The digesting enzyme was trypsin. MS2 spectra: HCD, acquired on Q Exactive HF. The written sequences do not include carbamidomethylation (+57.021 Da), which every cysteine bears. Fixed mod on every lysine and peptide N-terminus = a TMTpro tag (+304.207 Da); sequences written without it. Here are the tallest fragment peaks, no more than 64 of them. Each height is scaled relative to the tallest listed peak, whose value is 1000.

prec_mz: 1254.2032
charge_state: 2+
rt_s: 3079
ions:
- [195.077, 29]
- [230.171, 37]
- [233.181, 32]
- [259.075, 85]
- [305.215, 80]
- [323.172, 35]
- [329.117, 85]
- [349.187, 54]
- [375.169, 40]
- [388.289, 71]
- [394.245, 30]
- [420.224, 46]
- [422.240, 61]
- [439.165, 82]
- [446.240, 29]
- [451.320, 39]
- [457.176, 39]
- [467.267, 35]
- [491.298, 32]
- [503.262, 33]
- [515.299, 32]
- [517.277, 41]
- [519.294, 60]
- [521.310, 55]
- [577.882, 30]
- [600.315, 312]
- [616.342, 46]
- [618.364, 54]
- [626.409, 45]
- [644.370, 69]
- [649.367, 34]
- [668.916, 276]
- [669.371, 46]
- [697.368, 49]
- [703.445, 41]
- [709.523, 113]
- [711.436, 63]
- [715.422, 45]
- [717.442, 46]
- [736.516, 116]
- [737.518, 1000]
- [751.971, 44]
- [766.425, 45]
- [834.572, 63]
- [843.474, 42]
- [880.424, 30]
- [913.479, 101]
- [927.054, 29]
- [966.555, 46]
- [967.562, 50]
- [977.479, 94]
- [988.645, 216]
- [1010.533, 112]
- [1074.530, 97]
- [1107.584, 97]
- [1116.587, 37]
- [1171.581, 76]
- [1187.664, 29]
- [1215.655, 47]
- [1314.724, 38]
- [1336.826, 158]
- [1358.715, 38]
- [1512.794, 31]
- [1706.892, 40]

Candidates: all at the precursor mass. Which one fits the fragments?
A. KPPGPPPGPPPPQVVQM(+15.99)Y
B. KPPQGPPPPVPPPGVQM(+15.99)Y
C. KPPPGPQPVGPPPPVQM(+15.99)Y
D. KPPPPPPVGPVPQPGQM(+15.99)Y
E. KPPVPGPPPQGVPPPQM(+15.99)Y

Answer: A

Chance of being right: 99%
Peak annotations: 305.215 (cleaved tag), 323.172 (internal PPQ), 329.117 (y2), 349.187 (internal PPGP), 375.169 (internal VQM(+15.99)), 420.224 (internal PPPQ), 422.240 (internal PPQV), 439.165 (y3-H2O), 446.240 (internal PPGPP), 457.176 (y3), 503.262 (internal PGPPPG), 517.277 (internal PPPPQ), 519.294 (internal PPPQV), 521.310 (internal PPQVV), 616.342 (internal PPPPQV), 618.364 (internal PPPQVV), 649.367 (internal PPQVVQ), 709.523 (a1), 717.442 (b9 2+), 737.518 (b1), 834.572 (b2), 880.424 (y7), 913.479 (y8-CH4SO), 927.054 (b13 2+), 977.479 (y8), 988.645 (b4), 1010.533 (y9-CH4SO), 1074.530 (y9), 1107.584 (y10-CH4SO), 1171.581 (y10), 1336.826 (b8), 1358.715 (y13-CH4SO), 1512.794 (y15-CH4SO), 1706.892 (y17-CH4SO)